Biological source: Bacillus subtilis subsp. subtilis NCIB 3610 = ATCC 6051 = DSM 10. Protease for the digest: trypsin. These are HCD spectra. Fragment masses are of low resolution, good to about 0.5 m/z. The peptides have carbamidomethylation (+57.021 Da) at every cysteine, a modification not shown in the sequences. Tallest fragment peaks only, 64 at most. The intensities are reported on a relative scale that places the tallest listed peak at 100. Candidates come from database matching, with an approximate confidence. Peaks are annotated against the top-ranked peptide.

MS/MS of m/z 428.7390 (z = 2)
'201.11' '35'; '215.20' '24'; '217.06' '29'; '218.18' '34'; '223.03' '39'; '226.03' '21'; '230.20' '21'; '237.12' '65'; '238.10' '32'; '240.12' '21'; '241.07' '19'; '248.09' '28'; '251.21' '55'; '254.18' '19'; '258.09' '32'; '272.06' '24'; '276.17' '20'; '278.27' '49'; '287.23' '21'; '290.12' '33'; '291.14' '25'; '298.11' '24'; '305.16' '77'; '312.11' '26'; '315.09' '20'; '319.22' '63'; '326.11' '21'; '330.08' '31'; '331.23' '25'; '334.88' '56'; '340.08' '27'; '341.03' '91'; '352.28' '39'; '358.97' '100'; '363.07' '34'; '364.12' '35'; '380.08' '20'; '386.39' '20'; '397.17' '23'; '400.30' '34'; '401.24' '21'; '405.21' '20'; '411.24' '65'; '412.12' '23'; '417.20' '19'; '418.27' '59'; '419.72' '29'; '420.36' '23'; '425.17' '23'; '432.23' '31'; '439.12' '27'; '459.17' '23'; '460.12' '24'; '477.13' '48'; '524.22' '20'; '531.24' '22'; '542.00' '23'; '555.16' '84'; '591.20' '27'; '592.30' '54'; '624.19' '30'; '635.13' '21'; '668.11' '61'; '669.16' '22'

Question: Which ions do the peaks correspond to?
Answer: y2 +AK = 218.18, y3 +S = 305.16, y4 +I = 418.27, y5 +H = 555.16, y5++ = 278.27, y6++ +I = 334.88, y7++ +M = 400.30, b4 = 439.12, p-H2O++ = 419.72

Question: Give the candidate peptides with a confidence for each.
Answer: GMIHISAK
Match confidence: 99%
Also possible: n/a

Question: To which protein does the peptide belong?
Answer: Sporulation kinase B (kinB, Q08430), residues 344 to 351.

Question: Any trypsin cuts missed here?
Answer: Missed sites: 0.

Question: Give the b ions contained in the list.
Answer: b4.

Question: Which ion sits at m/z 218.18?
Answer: The peak at m/z 218.18 is assigned to y2, which represents the last 2 residues (AK), charge 1+.